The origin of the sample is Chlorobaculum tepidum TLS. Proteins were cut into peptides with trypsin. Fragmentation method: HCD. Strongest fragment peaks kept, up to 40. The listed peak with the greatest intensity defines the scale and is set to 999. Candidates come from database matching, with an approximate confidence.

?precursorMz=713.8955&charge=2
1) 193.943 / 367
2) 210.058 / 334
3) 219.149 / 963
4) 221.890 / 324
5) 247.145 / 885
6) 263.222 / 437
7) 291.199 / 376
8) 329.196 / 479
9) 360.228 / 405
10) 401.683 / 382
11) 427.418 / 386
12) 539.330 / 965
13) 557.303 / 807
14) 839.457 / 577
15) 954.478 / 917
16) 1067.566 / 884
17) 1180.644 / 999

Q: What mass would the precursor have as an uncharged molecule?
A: It comes to 1425.776 Da, via (m/z − 1.00728) × 2.

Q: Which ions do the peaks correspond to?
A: y3 at 329.196; y5 at 539.330; y7 at 839.457; y8 at 954.478; y9 at 1067.566; y10 at 1180.644; b2 at 247.145; b3 at 360.228; a2 at 219.149

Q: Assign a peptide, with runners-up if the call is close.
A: FVIIDNWPLPGR
Estimated probability: 99%